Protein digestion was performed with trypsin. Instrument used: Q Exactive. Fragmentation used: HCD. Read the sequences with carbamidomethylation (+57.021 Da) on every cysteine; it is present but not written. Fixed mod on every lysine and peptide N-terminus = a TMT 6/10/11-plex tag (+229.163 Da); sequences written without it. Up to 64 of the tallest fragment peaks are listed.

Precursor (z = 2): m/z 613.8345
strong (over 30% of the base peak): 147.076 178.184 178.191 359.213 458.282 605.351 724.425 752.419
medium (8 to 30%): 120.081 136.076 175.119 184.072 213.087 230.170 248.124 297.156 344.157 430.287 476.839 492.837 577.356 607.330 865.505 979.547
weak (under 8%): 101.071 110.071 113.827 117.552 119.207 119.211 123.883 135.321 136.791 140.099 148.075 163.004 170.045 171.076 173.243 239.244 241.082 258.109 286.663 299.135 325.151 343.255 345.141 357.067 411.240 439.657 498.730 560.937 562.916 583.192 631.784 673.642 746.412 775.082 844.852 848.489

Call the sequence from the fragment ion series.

The 2+ precursor at m/z 613.8345 corresponds to a neutral mass of 1225.654 Da.

b series, N-terminal end first, starting from the mass of a proton (1.007):
b1 359.213: +358.206 = E with the terminal +229.16
b2 458.282: +99.069 = V
b3 605.351: +147.069 = F
b4 752.419: +147.068 = F
b5 865.505: +113.086 = L/I
b6 979.547: +114.042 = N
Step from the last b ion to MH+ less water: 229.10 = maybe Q + T; order not shown

From these steps alone: EVFFLN(229.10 Da). Leu and Ile weigh the same, so both are written L.

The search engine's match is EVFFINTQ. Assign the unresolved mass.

229.10 = TQ (calculated 229.106)
The whole peptide comes to 1225.655 Da, against 1225.654 measured.

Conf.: secure, 99%
Peaks accounted for:
* 101.071 = Imm-Q
* 120.081 = Imm-F
* 147.076 = y1
* 230.170 = intact tag
* 248.124 = y2
* 344.157 = y3-H2O
* 345.141 = y3-NH3
* 359.213 = b1
* 430.287 = a2
* 458.282 = b2
* 577.356 = a3
* 605.351 = b3
* 724.425 = a4
* 752.419 = b4
* 865.505 = b5
* 979.547 = b6